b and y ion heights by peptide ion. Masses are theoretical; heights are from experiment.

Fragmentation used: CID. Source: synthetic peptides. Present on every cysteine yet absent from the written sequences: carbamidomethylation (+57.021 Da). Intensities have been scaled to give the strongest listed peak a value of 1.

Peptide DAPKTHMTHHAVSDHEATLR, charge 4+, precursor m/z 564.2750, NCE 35
175.119	0.064 (y1)
187.071	0.010 (b2)
195.129	0.014 (y3++)
217.447	0.177 (b6+++)
242.801	0.005 (y6+++)
257.137	0.006 (b5++)
261.127	0.003 (b7+++)
281.144	0.005 (y7+++)
284.124	0.015 (b3)
288.203	0.129 (y2)
295.169	0.012 (y5++)
310.154	0.018 (y8+++)
325.666	0.001 (b6++)
343.177	0.014 (y9+++)
363.698	0.451 (y6++)
366.856	0.044 (y10+++)
386.182	0.026 (b10+++)
389.251	0.181 (y3)
391.187	0.019 (b7++)
412.542	0.399 (y11+++)
421.212	0.037 (y7++)
458.229	0.156 (y12+++)
460.288	0.943 (y4)
464.728	0.136 (y8++)
471.895	0.045 (b13+++)
513.267	0.124 (b5)
514.262	0.229 (y9++)
549.781	0.828 (y10++)
555.923	0.952 (b15+++)
578.769	0.129 (b10++)
581.278	0.424 (y15+++)
589.330	0.906 (y5)
598.937	0.496 (b16+++)
614.288	0.154 (b11++)
618.310	0.750 (y11++)
622.616	0.297 (b17+++)
650.326	0.409 (b6)
663.822	0.105 (b12++)
686.839	0.190 (y12++)
690.010	0.761 (y18+++)
693.994	0.022 (b19+++)
707.338	0.055 (b13++)
713.689	0.023 (y19+++)
726.389	0.144 (y6)
737.363	0.144 (y13++)
764.852	1.000 (b14++)
781.366	0.043 (b7)
802.884	0.082 (y14++)
833.381	0.080 (b15++)
841.416	0.031 (y7)
871.413	0.247 (y15++)
882.414	0.073 (b8)
928.448	0.124 (y8)
933.421	0.008 (b17++)
983.945	0.013 (b18++)
1019.473	0.092 (b9)
1027.517	0.073 (y9)
1040.487	0.006 (b19++)
1098.554	0.037 (y10)
1235.613	0.005 (y11)

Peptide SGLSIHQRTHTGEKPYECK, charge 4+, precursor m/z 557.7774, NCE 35
258.145	0.023 (b3)
275.471	0.004 (y6+++)
293.831	0.001 (b8+++)
298.164	0.006 (b6++)
300.128	0.004 (y4++)
307.143	0.081 (y2)
327.514	0.040 (b9+++)
345.177	0.017 (b4)
348.655	0.131 (y5++)
362.193	0.003 (b7++)
371.174	0.003 (y9+++)
373.200	0.005 (b10+++)
412.702	0.020 (y6++)
425.890	0.036 (b12+++)
436.186	0.021 (y3)
440.243	0.028 (b8++)
458.261	0.016 (b5)
468.904	0.012 (b13+++)
477.223	0.013 (y7++)
490.767	0.015 (b9++)
502.577	0.046 (y12+++)
505.734	0.045 (y8++)
511.602	0.074 (b14+++)
543.953	0.054 (b15+++)
545.263	0.200 (y13+++)
556.258	0.001 (y9++)
559.297	0.001 (b10++)
590.950	0.366 (y14+++)
595.320	0.039 (b6)
598.308	0.020 (b16+++)
599.249	0.040 (y4)
609.821	0.011 (b11++)
624.788	0.024 (y10++)
628.644	0.137 (y15+++)
638.331	0.076 (b12++)
641.322	0.142 (b17+++)
657.655	1.000 (y16+++)
695.350	0.369 (y17+++)
696.302	0.217 (y5)
702.853	0.145 (b13++)
714.357	0.187 (y18+++)
723.378	0.042 (b7)
753.362	0.010 (y12++)
766.900	0.176 (b14++)
815.426	0.002 (b15++)
817.391	0.017 (y13++)
824.397	0.014 (y6)
879.480	0.005 (b8)
885.921	0.018 (y14++)
896.958	0.002 (b16++)
953.440	0.001 (y7)
961.479	0.002 (b17++)
980.527	0.002 (b9)
985.979	0.004 (y16++)
1010.461	0.003 (y8)
1111.509	0.004 (y9)
1117.586	0.005 (b10)
1275.655	0.001 (b12)

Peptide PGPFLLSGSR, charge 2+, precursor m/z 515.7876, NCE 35
155.081	0.027 (b2)
175.119	0.023 (y1)
252.134	0.016 (b3)
260.148	0.024 (y5++)
262.151	0.022 (y2)
319.172	0.130 (y3)
390.224	0.010 (y7++)
399.203	0.129 (b4)
406.204	0.331 (y4)
438.751	1.000 (y8++)
467.261	0.137 (y9++)
512.287	0.002 (b5)
519.289	0.142 (y5)
625.371	0.165 (b6)
632.373	0.278 (y6)
712.403	0.053 (b7)
769.424	0.013 (b8)
779.441	0.079 (y7)
856.456	0.008 (b9)
876.494	0.215 (y8)
933.515	0.168 (y9)